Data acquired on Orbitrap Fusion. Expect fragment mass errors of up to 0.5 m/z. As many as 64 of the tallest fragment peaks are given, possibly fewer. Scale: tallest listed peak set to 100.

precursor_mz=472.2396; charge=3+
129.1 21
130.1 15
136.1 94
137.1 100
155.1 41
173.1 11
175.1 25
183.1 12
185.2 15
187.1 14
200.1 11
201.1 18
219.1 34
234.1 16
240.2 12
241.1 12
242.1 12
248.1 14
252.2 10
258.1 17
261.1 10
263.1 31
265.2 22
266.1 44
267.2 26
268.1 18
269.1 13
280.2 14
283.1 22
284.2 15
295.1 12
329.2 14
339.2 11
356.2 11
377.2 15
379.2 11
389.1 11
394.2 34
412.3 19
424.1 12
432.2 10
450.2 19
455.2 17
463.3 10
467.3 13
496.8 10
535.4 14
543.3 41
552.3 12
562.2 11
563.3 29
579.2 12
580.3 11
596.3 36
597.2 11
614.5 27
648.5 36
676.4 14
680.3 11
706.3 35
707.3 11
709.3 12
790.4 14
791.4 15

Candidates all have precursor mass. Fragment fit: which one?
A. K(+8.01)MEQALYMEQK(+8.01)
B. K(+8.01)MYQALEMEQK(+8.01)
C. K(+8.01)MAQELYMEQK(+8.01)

Choose C, K(+8.01)MAQELYMEQK(+8.01). b and y ions matched to peaks: 9 for A, 6 for B and 11 for C.

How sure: 99%
Interpreted peaks: 136.1 = immonium Y, 137.1 = y1-H2O, 155.1 = y1, 234.1 = b4++, 240.2 = a2, 265.2 = y2-H2O, 266.1 = y2-NH3, 283.1 = y2, 339.2 = b3, 394.2 = y3-H2O, 412.3 = y3, 450.2 = b4-NH3, 467.3 = b4, 543.3 = y4, 596.3 = b5, 597.2 = b5 M+1, 706.3 = y5, 707.3 = y5 M+1, 709.3 = b6